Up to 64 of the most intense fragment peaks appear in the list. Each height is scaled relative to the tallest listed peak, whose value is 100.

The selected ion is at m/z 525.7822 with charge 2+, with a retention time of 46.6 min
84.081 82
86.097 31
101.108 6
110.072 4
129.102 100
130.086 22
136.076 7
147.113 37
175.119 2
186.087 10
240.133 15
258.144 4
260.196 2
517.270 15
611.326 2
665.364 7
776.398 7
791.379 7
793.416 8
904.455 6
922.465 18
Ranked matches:
#1 KEQGFSNLK [0.99]
Modified residues: none | Bonds covered: 5 of 8 | Protein: Outer membrane protein OprG (oprG, Q88QI8) | Protein positions: 151-159 | Protein's organism: Pseudomonas putida | Residues whose order the peaks leave open: G4-N7
Peak identities: 84.081 (immonium K-NH3), 86.097 (immonium L/I), 101.108 (a1), 129.102 (y1-H2O), 130.086 (y1-NH3), 147.113 (y1), 186.087 (int. QG), 240.133 (b2-H2O), 258.144 (b2), 260.196 (y2), 517.270 (p-NH3(2+)), 665.364 (y6), 776.398 (y7-NH3), 791.379 (b7), 793.416 (y7), 904.455 (b8), 922.465 (y8)

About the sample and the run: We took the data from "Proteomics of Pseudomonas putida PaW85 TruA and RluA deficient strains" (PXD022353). In terms of species, the sample is from Pseudomonas putida KT2440. Sample conditions: strain: PaW85 (KT2440 isogenic); material: whole cells; genotype: rluA deletion; medium: M9 glucose + casamino acids; time: mid-log phase. The proteins had been digested by trypsin. MS used: LTQ Orbitrap XL.